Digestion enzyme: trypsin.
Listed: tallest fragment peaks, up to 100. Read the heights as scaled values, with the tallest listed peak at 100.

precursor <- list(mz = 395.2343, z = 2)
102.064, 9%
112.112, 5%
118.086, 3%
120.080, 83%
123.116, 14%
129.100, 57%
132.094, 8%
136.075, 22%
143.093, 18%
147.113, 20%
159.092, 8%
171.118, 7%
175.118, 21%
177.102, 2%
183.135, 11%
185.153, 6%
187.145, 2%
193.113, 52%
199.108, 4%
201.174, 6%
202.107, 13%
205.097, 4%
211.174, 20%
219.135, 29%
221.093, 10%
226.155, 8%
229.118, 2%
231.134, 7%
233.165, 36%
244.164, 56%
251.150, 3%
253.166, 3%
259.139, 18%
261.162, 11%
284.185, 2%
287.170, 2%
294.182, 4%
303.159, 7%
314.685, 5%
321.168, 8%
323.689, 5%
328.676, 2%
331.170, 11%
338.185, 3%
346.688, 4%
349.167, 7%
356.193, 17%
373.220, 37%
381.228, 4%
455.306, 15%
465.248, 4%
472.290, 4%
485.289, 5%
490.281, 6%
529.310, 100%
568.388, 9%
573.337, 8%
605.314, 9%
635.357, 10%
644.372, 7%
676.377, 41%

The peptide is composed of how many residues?
Residues: 7.

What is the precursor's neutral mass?
With 1.00728 as the proton mass, (m/z − 1.00728) × 2 = 788.454 Da.

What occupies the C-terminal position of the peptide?
R, arginine.

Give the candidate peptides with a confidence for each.
#1 LFGVPTR, 98%

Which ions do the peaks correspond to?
[(120.08, "immonium F"), (175.12, "y1+"), (177.10, "internal FG-CO"), (199.11, "internal PT"), (205.10, "internal FG"), (233.17, "a2+"), (259.14, "y2-NH3+"), (261.16, "b2+"), (356.19, "y3-NH3+"), (373.22, "y3+"), (472.29, "y4+"), (529.31, "y5+"), (676.38, "y6+")]

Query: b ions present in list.
b2.

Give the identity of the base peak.
The peak at m/z 529.310 is assigned to y5+, which represents the last 5 residues (GVPTR), charge 1+.

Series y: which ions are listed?
y1, y3, y4, y5 and y6.